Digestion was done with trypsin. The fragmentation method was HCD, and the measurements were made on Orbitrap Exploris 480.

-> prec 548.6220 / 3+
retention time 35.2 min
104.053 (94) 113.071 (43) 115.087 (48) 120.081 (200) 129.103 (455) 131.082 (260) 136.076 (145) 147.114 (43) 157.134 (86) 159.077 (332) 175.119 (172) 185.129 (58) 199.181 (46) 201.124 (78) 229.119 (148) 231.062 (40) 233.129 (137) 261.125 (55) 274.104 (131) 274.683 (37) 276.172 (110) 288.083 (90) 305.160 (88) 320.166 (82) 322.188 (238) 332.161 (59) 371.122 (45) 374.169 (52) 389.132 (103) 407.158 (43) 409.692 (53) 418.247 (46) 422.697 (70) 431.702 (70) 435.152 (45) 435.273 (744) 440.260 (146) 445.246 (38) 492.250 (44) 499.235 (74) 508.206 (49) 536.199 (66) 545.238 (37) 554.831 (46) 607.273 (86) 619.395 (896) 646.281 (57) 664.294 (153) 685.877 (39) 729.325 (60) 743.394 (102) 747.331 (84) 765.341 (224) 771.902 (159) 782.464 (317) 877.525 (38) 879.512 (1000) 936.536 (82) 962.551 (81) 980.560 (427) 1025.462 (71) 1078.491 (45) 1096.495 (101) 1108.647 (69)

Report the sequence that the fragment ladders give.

The 3+ precursor ion, m/z 548.6220, has neutral mass 1642.844 Da.

We read the y series from the C-terminus, starting from water plus a proton (19.018):
y1 175.119: +156.101 = R
y2 322.188: +147.069 = F
y3 435.273: +113.085 = L/I
y5 619.395: +184.122 = a gap that could be A + L/I
y6 782.464: +163.069 = Y
y7 879.512: +97.048 = P
y8 980.560: +101.048 = T
y9 1108.647: +128.087 = K
Delta (MH+ - last y): 535.20 = a gap (residues unknown)

The b ladder begins at 1.007 (a proton) and is read from the N-terminus:
b2 159.077: +158.070 = a gap that could be A + S, or G + T
b3 274.104: +115.027 = D
b4 389.132: +115.028 = D
b5 536.199: +147.067 = F
b6 664.294: +128.095 = K
b7 765.341: +101.047 = T
b9 1025.462: +260.121 = a gap that could be L/I + M(+15.99), or P + Y
b10 1096.495: +71.033 = A

From b 1096.495, y 435.273 and the neutral mass: 113.09 = L/I

These singly charged ions give only part of the sequence: [gap 158.070]DDFKTPYALLFR. I and L are not distinguished.

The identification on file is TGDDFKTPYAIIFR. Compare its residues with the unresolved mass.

TG accounts for the 158.070 gap (calc. 158.069).
Whole peptide: calculated 1642.836 Da, measured 1642.844.

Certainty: 0.99
Peak labels: 120.081 immonium F | 131.082 a2 | 136.076 immonium Y | 157.134 internal AI-CO | 159.077 b2 | 175.119 y1 | 185.129 internal AI | 231.062 internal DD | 233.129 internal PY-CO | 261.125 internal PY | 274.104 b3 | 274.683 y4++ | 276.172 internal FK | 288.083 internal GDD | 305.160 y2-NH3 | 322.188 y2 | 332.161 internal PYA | 371.122 b4-H2O | 374.169 b7-H2O++ | 389.132 b4 | 418.247 y3-NH3 | 422.697 b8-H2O++ | 431.702 b8++ | 435.152 internal GDDF | 435.273 y3 | 440.260 y7++ | 445.246 internal PYAI | 492.250 internal DFKT | 508.206 a5 | 536.199 b5 | 554.831 y9++ | 619.395 y5 | 646.281 b6-H2O | 664.294 b6 | 685.877 y11++ | 743.394 y12++ | 747.331 b7-H2O | 765.341 b7 | 771.902 y13++ | 782.464 y6 | 879.512 y7 | 962.551 y8-H2O | 980.560 y8 | 1025.462 b9 | 1078.491 b10-H2O | 1096.495 b10 | 1108.647 y9